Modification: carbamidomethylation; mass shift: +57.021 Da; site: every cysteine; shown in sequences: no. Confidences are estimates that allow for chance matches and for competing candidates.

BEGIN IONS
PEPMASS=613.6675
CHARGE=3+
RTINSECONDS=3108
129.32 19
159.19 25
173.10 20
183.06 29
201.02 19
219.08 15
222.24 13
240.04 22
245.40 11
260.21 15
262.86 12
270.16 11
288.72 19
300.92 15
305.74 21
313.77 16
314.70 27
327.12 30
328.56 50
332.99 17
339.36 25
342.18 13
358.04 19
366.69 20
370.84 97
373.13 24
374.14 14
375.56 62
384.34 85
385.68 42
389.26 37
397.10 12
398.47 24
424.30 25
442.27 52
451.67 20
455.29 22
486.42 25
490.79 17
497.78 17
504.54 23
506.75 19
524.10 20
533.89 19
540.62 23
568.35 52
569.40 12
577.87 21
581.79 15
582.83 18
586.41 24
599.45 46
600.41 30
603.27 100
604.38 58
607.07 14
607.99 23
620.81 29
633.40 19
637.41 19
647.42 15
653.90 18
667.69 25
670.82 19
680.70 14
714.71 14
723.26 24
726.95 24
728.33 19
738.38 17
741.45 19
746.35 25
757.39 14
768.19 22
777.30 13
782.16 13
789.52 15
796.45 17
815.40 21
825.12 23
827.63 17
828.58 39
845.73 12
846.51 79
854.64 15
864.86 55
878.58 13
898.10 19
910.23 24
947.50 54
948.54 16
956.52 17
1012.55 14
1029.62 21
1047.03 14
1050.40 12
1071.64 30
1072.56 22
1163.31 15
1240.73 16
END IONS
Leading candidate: RKGPESLDEIDPEILK
Assignment confidence: secure
Competing matches: none in contention
Modified residues: none; Calculated monoisotopic mass: 1837.9785 Da; Precursor error: +1.2 ppm; Bond coverage: 8 of 15; Residues whose order the peaks leave open: R1-G3, P4-E5, I10-D11, P12-I14, L15-K16
Assignments: 260.21 [y(2)], 599.45 [y(5)], 827.63 [y(7)], 956.52 [y(8)], 1071.64 [y(9)], 342.18 [b(3)], 568.35 [b(5)], 328.56 [b(6)++], 442.27 [b(8)++], 1012.55 [b(9)], 506.75 [b(9)++], 1240.73 [b(11)], 620.81 [b(11)++], 637.41 [b(6)-H2O], 607.99 [precursor-H2O+++], 569.40 [b(5) M+1], 1072.56 [y(9) M+1]

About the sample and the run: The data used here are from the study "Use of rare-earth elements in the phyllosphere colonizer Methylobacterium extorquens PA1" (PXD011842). Organism of origin: Methylorubrum extorquens PA1. Cells lysed in 8 M urea by sonication, reduced with TCEP, alkylated with iodoacetamide, trypsin-digested, C18-desalted; nanoLC on a 50 cm EASY-Spray C18 column, Orbitrap Fusion DDA top-speed with HCD and ion-trap MS2. The sample: strain: PA1; material: bacterial cells. The protein sample was treated with trypsin for digestion. Instrument: Orbitrap Fusion (fragmentation by HCD). MS2 resolution: low (0.5 m/z tolerance).